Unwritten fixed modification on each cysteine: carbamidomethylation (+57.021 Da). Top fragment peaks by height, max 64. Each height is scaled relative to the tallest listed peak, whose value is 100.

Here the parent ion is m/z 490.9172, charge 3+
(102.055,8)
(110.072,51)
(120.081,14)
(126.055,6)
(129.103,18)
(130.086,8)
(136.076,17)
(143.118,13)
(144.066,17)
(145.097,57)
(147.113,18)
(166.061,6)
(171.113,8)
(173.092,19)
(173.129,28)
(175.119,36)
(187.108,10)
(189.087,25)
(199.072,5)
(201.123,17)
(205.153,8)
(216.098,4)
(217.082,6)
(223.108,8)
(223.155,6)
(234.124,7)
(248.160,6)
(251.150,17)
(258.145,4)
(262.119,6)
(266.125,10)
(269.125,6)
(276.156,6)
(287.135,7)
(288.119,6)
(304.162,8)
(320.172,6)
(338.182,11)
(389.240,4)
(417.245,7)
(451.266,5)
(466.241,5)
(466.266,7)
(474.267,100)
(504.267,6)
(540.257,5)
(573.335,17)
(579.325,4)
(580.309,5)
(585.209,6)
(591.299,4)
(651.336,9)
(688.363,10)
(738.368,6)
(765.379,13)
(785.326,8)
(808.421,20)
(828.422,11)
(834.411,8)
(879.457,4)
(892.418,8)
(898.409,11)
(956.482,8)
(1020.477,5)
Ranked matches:
- LSIHQGM[+15.9949]DVGLER (98%)
Modified residues: oxidation on M7
Molecular formula: C61H103N19O21S
Intensity explained: 52%
Cleavages seen: 9 of 12
Neutral mass: 1469.730 Da
Order not fixed by the main ion series: L1-S2, I3-H4, G6-M7
Identified fragments:
(102.055,8) "E immonium"
(110.072,51) "H immonium"
(120.081,14) "?"
(126.055,6) "?"
(129.103,18) "?"
(130.086,8) "?"
(136.076,17) "?"
(143.118,13) "internal-GL-CO"
(144.066,17) "?"
(145.097,57) "?"
(147.113,18) "?"
(166.061,6) "?"
(171.113,8) "internal-GL"
(173.092,19) "?"
(173.129,28) "a2"
(175.119,36) "y1"
(187.108,10) "?"
(189.087,25) "?"
(199.072,5) "?"
(201.123,17) "b2"
(205.153,8) "?"
(216.098,4) "?"
(217.082,6) "?"
(223.108,8) "?"
(223.155,6) "internal-IH-CO"
(234.124,7) "?"
(248.160,6) "?"
(251.150,17) "internal-IH"
(258.145,4) "?"
(262.119,6) "?"
(266.125,10) "internal-HQ"
(269.125,6) "?"
(276.156,6) "?"
(287.135,7) "y2-NH3"
(288.119,6) "?"
(304.162,8) "y2"
(320.172,6) "internal-SIH-H2O"
(338.182,11) "internal-SIH"
(389.240,4) "?"
(417.245,7) "y3"
(451.266,5) "b4"
(466.241,5) "internal-SIHQ"
(466.266,7) "?"
(474.267,100) "y4"
(504.267,6) "?"
(540.257,5) "?"
(573.335,17) "y5"
(579.325,4) "b5"
(580.309,5) "?"
(585.209,6) "?"
(591.299,4) "?"
(651.336,9) "?"
(688.363,10) "y6"
(738.368,6) "?"
(765.379,13) "?"
(785.326,8) "?"
(808.421,20) "?"
(828.422,11) "y8-CH4SO"
(834.411,8) "b8-CH4SO"
(879.457,4) "?"
(892.418,8) "y8"
(898.409,11) "b8"
(956.482,8) "y9-CH4SO"
(1020.477,5) "y9"

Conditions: Protein digestion was performed with trypsin. Acquisition instrument: Q Exactive.